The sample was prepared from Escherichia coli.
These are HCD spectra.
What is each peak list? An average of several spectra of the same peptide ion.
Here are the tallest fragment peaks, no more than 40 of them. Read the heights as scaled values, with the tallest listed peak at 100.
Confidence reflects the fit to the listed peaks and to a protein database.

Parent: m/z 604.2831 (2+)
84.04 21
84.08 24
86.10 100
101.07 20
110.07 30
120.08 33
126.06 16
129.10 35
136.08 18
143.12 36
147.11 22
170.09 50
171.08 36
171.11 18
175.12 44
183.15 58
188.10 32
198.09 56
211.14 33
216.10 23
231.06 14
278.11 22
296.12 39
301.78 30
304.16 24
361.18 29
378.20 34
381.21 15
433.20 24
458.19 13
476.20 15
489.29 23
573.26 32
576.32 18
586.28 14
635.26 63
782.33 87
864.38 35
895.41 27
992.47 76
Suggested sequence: QSPLFSDEER - very strong, 99%
PTMs: none; Formula: C51H78N14O20; Bonds covered: 7 of 9; Protein: Uncharacterized protein YnjA (ynjA, P76222); Residues: 105-114; Species: Escherichia coli; Residues the ladder does not order: Q1-S2, S6-D7
Fragment matches:
| m/z | ion |
|---|---|
| 86.10 | L/I immonium |
| 782.33 | y6 |
| 992.47 | y8 |
| 635.26 | y5 |
| 183.15 | PL-CO internal |
| 198.09 | b2-H2O |
| 175.12 | y1 |
| 296.12 | b3-NH3 |
| 120.08 | F immonium |
| 211.14 | PL internal |
| 188.10 | a2 |
| 895.41 | y7 |
| 304.16 | y2 |
| 433.20 | y3 |
| 216.10 | b2 |
| 84.04 | E-H2O immonium |
| 101.07 | a1 |